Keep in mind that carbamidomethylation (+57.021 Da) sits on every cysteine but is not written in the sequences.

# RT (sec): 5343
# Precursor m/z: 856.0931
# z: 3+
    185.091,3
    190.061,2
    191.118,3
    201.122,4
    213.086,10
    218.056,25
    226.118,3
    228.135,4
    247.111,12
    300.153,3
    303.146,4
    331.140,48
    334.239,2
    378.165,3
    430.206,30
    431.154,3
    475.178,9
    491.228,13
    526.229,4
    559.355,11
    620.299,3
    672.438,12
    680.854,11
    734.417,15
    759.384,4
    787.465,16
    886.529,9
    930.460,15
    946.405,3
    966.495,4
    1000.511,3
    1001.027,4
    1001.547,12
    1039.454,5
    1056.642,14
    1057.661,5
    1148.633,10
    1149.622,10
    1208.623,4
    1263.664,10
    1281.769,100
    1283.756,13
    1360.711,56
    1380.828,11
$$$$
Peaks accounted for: y5 (559.355); y6 +L (672.438); y7 +D (787.465); y8 +V (886.529); y9 +D (1001.547); y10 +F (1148.633); y11 +D (1263.664); y12 +P (1360.711); y12^2+ (680.854); b4-18 (431.154); b9-18 (946.405); internal PDFD (475.178)
Leading candidate: Q[Deamidated]SMTLSSEVQIPDFDVDLGTILR isolated at M+1 [30%]; else QSMTLSSEVQ[Deamidated]IPDFDVDLGTILR isolated at M+1 [25%]; else Q[Deamidated]SMTLSSEVQ[Deamidated]IPDFDVDLGTILR [25%]
A deamidated peptide is hard to tell from a heavier isotope of the unmodified one.
Protein match: Apolipoprotein B-100 (APOB, P04114); Position in protein: 1056-1078; Organism: Homo sapiens

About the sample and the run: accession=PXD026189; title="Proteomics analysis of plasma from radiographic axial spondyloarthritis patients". Species: Homo sapiens. Sample conditions: material: depleted plasma; treatment: adalimumab; clinical group: axial spondyloarthritis, non-responder. enzyme=trypsin. Instrument of acquisition: Q Exactive HF.